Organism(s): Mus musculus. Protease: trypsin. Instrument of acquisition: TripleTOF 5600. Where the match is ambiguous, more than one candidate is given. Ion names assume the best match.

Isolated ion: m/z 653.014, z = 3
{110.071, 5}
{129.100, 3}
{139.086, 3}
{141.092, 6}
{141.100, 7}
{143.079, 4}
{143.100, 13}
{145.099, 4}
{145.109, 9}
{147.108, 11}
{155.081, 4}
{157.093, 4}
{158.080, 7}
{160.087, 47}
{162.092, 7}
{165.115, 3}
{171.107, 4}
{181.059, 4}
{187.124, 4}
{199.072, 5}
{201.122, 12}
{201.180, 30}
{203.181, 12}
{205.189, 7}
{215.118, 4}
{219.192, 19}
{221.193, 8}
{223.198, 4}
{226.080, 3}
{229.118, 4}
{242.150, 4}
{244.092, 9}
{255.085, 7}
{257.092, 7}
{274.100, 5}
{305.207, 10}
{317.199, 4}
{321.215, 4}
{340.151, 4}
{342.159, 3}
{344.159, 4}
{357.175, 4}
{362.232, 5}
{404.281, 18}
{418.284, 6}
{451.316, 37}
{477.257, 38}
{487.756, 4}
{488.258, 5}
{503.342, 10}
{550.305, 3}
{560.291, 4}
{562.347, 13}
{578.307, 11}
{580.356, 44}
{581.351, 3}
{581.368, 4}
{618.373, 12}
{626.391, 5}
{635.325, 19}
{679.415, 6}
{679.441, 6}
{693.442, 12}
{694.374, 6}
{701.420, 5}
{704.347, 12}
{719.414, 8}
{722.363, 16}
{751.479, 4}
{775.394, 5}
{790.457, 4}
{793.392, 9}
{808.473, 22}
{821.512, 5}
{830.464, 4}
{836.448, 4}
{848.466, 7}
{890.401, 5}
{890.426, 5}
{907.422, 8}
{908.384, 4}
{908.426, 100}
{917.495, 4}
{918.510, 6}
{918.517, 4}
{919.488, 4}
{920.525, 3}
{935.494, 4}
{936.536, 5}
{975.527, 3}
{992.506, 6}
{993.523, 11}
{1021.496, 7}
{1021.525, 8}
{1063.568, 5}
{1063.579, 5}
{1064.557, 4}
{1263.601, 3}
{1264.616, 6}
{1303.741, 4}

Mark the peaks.
  451.32 y1
  580.36 y2
  693.44 y3
  808.47 y4
  936.54 y5
  362.23 b1
  477.26 b2
  578.31 b3
  635.33 b4
  722.36 b5
  793.39 b6
  908.43 b7
  1021.50 b8
  1264.62 b10
  562.35 y2-H2O
  790.46 y4-H2O
  918.52 y5-H2O
  919.49 y5-NH3
  560.29 b3-H2O
  704.35 b5-H2O
  775.39 b6-H2O
  890.43 b7-H2O
  550.31 a3
  201.12 internal-DI-CO
  229.12 internal-DI
  242.15 internal-IQ
  244.09 internal-QD
  274.10 internal-DTG
  357.18 internal-DIQ

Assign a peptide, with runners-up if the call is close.
[+304.2054]-GDTGSADIQDLEK[+304.2054], probability 99%

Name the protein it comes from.
Signal recognition particle receptor subunit beta (Srprb, P47758), residues 251 to 263.